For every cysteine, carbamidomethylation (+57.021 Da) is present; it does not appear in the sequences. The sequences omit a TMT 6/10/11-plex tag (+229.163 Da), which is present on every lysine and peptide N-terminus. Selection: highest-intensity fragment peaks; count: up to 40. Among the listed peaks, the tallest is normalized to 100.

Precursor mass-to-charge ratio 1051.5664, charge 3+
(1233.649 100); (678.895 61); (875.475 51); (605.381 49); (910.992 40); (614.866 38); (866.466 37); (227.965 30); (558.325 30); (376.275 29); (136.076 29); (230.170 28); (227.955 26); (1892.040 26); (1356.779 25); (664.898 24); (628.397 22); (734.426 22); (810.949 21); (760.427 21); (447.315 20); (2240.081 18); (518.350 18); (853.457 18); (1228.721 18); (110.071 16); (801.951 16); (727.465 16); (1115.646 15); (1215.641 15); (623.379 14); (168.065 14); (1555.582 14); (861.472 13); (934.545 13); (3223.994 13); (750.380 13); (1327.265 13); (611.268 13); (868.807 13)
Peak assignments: y1 at 376.275, y2 at 447.315, y3 at 518.350, y4 at 605.381, y5 at 734.426, y7 at 934.545, y10 at 1233.649, b3 at 628.397, b4 at 727.465, b8 at 1115.646, b8(2+) at 558.325, b9 at 1228.721, b9(2+) at 614.866, b10 at 1356.779, b10(2+) at 678.895, b11(2+) at 760.427, b12(2+) at 810.949, b13(2+) at 875.475, b14(2+) at 910.992, y10-H2O at 1215.641, b12-H2O(2+) at 801.951, b13-H2O(2+) at 866.466, immonium Y at 136.076, intact tag at 230.170
Shortlist:
- RLEVPAYGLQYTEAVPSDSLESAAK (99%)
Modifications: only the fixed ones
Monoisotopic mass: 3151.6807 Da
Bond coverage: 16 of 24
Precursor neutral mass: 3151.677 Da

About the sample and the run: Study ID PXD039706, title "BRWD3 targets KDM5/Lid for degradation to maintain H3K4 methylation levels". Sampled organism(s): Drosophila melanogaster. Conditions of this sample: material: embryos; time: 18-24 h after egg laying; extract: anti-HA immunoprecipitation; mixed conditions: BRWD3-HA IP and Oregon-R control IP, 3 replicates each. Peptides were generated by digestion with trypsin. MS instrument: Orbitrap Fusion | fragmentation: HCD.